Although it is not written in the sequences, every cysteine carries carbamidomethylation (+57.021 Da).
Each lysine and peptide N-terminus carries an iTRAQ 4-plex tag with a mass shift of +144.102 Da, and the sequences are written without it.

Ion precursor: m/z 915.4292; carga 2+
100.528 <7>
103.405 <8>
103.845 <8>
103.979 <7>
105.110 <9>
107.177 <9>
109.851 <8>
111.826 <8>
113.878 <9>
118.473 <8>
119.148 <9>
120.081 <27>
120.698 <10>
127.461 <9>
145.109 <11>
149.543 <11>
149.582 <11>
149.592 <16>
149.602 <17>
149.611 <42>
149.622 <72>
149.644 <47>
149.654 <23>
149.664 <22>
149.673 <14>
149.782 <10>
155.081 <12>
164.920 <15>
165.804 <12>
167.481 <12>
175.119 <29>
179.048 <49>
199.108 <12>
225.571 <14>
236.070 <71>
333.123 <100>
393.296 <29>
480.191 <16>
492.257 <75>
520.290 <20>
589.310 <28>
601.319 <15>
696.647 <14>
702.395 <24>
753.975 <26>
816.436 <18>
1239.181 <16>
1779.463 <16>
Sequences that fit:
1. FAEPIGGFQCVFPGC, probability 99%
Modified residues: only the fixed ones | Elemental formula: C81[13C]3H120N19[15N]O22S2 | Mass error: +2.2 ppm | Explained intensity: 40% | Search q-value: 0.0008 | From protein: Protein phosphatase methylesterase 1 (Ppme1, Q8BVQ5) | Protein positions: 372-386 | Species: Mus musculus | Measured neutral mass: 1828.844 Da | Stretches of unproven order: F1-E3, F8-V11
Fragment ions: y1 at 179.05, y2 at 236.07, y3 at 333.12, y4 at 480.19, b3 at 492.26, b4 at 589.31, b5 at 702.40, b7 at 816.44, imm(F) at 120.08, cleaved tag at 145.11

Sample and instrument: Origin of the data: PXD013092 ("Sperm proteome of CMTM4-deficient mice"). This sample is of Mus musculus origin. Protease for the digest: trypsin. Mass spectrometer used: Q Exactive.